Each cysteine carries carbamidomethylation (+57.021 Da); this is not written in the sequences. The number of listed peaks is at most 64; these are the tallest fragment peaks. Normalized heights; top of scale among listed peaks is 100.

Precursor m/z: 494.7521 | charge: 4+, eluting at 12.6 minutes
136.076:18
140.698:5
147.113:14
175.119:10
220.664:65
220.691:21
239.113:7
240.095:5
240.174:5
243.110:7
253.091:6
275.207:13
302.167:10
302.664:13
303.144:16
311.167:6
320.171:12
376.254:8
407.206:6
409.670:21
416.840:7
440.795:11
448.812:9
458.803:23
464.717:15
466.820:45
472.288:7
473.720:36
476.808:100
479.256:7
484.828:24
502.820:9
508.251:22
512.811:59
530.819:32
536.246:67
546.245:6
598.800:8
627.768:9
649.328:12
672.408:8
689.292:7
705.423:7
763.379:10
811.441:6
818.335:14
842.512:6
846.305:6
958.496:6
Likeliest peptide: YRSELNQQHDVETTKK, probability 0.99
Precursor error: +1.7 ppm | Share of listed intensity explained: 28% | Cleavages seen: 10 of 15 | Protein: 40S ribosomal protein S6 (PF3D7_1342000, Q8IDR9) | Residues: 215-230 | Taxon: Plasmodium falciparum | Order not shown by the fragments: Y1-R2, H9-D10, V11-T13
Peak labels:
136.076:18 [immonium Y]
140.698:5 [?]
147.113:14 [y1]
175.119:10 [?]
220.664:65 [?]
220.691:21 [?]
239.113:7 [?]
240.095:5 [?]
240.174:5 [?]
243.110:7 [?]
253.091:6 [?]
275.207:13 [y2]
302.167:10 [b2-H2O]
302.664:13 [?]
303.144:16 [b2-NH3]
311.167:6 [?]
320.171:12 [b2]
376.254:8 [y3]
407.206:6 [b3]
409.670:21 [?]
416.840:7 [?]
440.795:11 [?]
448.812:9 [?]
458.803:23 [?]
464.717:15 [?]
466.820:45 [?]
472.288:7 [?]
473.720:36 [?]
476.808:100 [?]
479.256:7 [y8++]
484.828:24 [?]
502.820:9 [?]
508.251:22 [a4]
512.811:59 [?]
530.819:32 [?]
536.246:67 [b4]
546.245:6 [?]
598.800:8 [y10-NH3++]
627.768:9 [b10-NH3++]
649.328:12 [b5]
672.408:8 [?]
689.292:7 [?]
705.423:7 [y6]
763.379:10 [b6]
811.441:6 [?]
818.335:14 [?]
842.512:6 [?]
846.305:6 [?]
958.496:6 [?]

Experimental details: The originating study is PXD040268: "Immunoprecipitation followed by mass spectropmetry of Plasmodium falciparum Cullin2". The biological source of the sample is Plasmodium falciparum 3D7. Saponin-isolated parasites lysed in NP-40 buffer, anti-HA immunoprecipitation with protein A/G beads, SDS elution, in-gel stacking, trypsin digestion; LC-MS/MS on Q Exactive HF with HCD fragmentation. Sample conditions: material: asexual blood-stage parasites (saponin-isolated); extract: anti-HA immunoprecipitate. Enzymatic digestion was performed using trypsin. Peptides were fragmented with HCD and the spectra were recorded on Q Exactive HF.